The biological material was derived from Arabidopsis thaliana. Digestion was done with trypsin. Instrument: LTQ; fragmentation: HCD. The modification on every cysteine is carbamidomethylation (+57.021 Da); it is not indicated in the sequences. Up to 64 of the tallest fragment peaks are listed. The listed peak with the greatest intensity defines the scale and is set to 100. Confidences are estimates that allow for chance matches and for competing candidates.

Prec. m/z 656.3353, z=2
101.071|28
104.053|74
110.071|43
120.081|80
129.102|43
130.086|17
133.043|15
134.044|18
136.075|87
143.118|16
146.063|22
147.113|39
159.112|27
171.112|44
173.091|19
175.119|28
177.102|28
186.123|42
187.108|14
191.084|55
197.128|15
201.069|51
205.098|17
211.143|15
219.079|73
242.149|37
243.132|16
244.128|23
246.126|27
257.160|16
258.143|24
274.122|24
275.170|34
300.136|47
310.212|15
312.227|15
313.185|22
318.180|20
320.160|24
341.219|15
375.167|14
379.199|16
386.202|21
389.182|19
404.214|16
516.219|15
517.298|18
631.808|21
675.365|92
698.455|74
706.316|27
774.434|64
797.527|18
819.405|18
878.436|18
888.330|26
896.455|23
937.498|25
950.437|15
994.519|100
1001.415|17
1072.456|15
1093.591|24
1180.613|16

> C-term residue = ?
Lysine [K].

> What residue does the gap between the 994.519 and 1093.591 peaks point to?
The match is valine (V): gap 99.072, residue mass 99.068.

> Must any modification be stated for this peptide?
No reportable modification.

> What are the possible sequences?
MSVGYVGTLEQK
Estimated confidence: almost certain, 99%
Runners-up: -

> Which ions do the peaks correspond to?
994.519 y_9, 675.365 y_6, 136.075 immonium Y, 104.053 immonium M, 219.079 b_2, 774.434 y_7, 191.084 a_2, 201.069 b_2-18, 300.136 b_3-18, 129.102 y_1-18, 147.113 y_1, 275.170 y_2, 101.071 immonium Q, 159.112 int(SV-28), 937.498 y_8, 320.160 int(VGY), 1093.591 y_10, 258.143 y_2-17, 244.128 int(SVG), 386.202 y_3-18, 517.298 y_4, 130.086 y_1-17, 257.160 y_2-18, 243.132 int(LE), 404.214 y_3, 1180.613 y_11, 187.108 int(SV), 375.167 b_4